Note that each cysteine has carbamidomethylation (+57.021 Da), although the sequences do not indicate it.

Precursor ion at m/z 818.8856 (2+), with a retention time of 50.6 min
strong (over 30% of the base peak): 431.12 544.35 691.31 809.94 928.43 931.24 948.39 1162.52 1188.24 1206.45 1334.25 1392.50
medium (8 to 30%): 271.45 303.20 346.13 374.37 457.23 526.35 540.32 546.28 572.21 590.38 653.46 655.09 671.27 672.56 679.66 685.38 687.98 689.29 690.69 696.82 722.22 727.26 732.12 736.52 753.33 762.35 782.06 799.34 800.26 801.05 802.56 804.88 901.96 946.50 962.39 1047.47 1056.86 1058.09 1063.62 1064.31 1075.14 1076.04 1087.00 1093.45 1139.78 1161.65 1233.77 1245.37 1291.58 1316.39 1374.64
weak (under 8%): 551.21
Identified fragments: 303.20 is y2, 431.12 is y4, 544.35 is y5, 691.31 is y6, 948.39 is y8, 1047.47 is y9, 1162.52 is y10, 1291.58 is y11, 1392.50 is y12, 696.82 is y12^2, 762.35 is y13^2, 346.13 is b3, 689.29 is b6, 946.50 is b8, 1093.45 is b9, 1206.45 is b10, 457.23 is b4-18, 572.21 is b5-18, 671.27 is b6-18, 799.34 is b7-18, 928.43 is b8-18, 809.94 is parent-18^2
Match: LMTEDVQEFIGAHF (99%)
Modified residues: none | Calculated monoisotopic mass: 1635.7603 Da | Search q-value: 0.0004 | Taxon: Acetobacterium wieringae | Precursor neutral mass: 1635.757 Da

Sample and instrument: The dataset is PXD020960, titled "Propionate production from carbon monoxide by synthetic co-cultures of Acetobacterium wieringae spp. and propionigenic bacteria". Species in the dataset: Acetobacterium wieringae and Anaerotignum neopropionicum DSM 3847. Experimental condition: strain: Acetobacterium wieringae strain JM + Anaerotignum neopropionicum DSM 3847; material: cell pellet; treatment: carbon monoxide with 20 mM acetate; medium: basal medium with 1 mM formate, 0.1 g/L yeast extract, 20 mM acetate, CO/N2/CO2 (50:30:20) headspace; time: day 15; extract: SDS lysate, in-gel trypsin digest; fraction: gel slice 1. Proteolysis was carried out with trypsin. Run on LTQ Orbitrap, fragmented with CID. MS2 resolution: low (0.5 m/z tolerance).